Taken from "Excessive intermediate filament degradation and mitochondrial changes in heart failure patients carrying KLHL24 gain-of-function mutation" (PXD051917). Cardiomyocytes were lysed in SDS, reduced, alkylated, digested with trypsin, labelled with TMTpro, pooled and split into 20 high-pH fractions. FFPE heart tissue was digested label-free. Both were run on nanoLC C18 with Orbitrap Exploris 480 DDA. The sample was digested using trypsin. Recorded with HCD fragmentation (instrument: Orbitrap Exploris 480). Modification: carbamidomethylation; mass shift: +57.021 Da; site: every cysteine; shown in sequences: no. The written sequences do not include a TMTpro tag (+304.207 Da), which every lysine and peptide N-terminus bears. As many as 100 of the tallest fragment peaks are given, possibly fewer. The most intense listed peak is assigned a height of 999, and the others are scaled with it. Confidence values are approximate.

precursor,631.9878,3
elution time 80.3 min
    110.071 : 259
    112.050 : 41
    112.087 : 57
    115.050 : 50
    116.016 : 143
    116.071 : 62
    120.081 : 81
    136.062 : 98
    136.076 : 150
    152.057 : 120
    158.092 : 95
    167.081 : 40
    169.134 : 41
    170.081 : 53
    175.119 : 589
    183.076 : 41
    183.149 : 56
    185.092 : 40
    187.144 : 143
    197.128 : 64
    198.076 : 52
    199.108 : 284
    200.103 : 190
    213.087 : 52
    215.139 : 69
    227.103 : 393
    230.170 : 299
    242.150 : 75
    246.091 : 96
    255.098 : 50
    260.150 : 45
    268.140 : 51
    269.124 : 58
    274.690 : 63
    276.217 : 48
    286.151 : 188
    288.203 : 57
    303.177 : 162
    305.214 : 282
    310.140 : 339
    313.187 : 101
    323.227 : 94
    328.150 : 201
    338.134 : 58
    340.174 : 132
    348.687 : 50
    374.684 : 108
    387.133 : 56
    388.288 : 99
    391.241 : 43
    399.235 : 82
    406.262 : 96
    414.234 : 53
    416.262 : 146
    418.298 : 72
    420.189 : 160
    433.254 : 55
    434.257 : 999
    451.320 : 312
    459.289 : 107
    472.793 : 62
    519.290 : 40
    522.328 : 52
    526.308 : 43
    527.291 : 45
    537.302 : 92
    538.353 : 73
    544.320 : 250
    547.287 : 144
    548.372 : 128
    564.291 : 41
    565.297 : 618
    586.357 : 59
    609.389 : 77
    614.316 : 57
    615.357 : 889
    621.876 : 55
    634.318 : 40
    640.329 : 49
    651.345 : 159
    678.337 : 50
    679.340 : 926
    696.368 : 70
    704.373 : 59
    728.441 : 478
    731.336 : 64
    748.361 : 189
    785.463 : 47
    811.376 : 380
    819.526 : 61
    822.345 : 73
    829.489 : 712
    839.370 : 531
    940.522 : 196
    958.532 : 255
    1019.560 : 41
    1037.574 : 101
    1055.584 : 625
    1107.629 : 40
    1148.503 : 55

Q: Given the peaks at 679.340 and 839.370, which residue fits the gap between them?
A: Subtraction gives 160.030, which matches the residue mass of cysteine (C) with carbamidomethylation (160.031).

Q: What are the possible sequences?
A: EMNCPETIAQIQR - near certain, 99%

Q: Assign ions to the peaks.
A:
imm(R-17): 112.09
y(1)-17: 158.09
y(1): 175.12
internal TI-28: 187.14
internal TI-18: 197.13
internal PE-28: 199.11
internal AQ: 200.10
internal TI: 215.14
internal PE: 227.10
internal QI: 242.15
internal MN: 246.09
y(2)-17: 286.15
y(2): 303.18
whole tag: 305.21
internal PET-18: 310.14
internal IAQ: 313.19
internal PET: 328.15
internal CPE: 387.13
y(3)-17: 399.24
a(1): 406.26
internal TIAQ: 414.23
y(3): 416.26
b(1): 434.26
y(9)-18^2: 519.29
y(4)-18: 526.31
y(4)-17: 527.29
a(2): 537.30
y(4): 544.32
b(2)-18: 547.29
b(2): 565.30
y(5): 615.36
internal PETIAQ: 640.33
a(3): 651.35
b(3): 679.34
y(6): 728.44
a(4): 811.38
b(4)-17: 822.35
y(7): 829.49
b(4): 839.37
y(8)-18: 940.52
y(8): 958.53
y(9)-18: 1037.57
y(9): 1055.58
b(7)-18: 1148.50

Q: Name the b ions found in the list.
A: b1, b2, b3 and b4.

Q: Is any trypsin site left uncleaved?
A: Missed sites: 0.

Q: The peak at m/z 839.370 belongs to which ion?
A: m/z 839.370 corresponds to b(4), i.e. the first 4 residues (EMNC), charge 1+.